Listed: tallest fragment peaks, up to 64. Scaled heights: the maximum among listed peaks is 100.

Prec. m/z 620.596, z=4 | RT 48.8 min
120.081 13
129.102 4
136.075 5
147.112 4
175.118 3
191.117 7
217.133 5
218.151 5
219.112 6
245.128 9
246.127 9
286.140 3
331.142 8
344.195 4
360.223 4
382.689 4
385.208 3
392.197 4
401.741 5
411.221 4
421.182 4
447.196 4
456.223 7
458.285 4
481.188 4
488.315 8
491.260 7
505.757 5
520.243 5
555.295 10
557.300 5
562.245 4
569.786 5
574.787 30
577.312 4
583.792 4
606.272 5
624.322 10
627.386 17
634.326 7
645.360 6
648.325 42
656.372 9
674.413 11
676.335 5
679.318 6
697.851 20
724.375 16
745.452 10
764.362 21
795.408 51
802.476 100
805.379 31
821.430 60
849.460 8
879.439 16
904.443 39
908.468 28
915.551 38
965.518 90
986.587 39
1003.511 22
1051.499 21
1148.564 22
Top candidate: FPFVPGHEVVGEVVAIGASVKNVK - firm
Share of listed intensity explained: 41%; Cleavages seen: 16 of 23; Source protein: Enoyl reductase (ER) domain-containing protein (PPAR00522_LOCUS15430, A0A7S0VAU5); Position in protein: 137-160
Fragment matches: 120.081 Imm-F | 129.102 y1-18 | 147.112 y1 | 217.133 a2 | 245.128 b2 | 286.140 internal-VGE | 344.195 internal-PFV | 360.223 y3 | 385.208 internal-EVVG | 392.197 b3 | 401.741 y8^2 | 421.182 internal-PGHE | 456.223 b8^2 | 458.285 y9^2 | 488.315 y4 | 491.260 b4 | 505.757 b9^2 | 555.295 b10^2 | 574.787 b11-18^2 | 648.325 b12^2 | 674.413 y6 | 697.851 b13^2 | 745.452 y7 | 802.476 y8 | 915.551 y9 | 986.587 y10

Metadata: The sample is from Polytomella sp. SAG 198.80. Conditions of this sample: strain: SAG 198.80; material: cells; medium: HBP medium with butyrate (1 gC/L); time: exponential growth phase. Digestion protease: trypsin. Instrument = Q Exactive HF.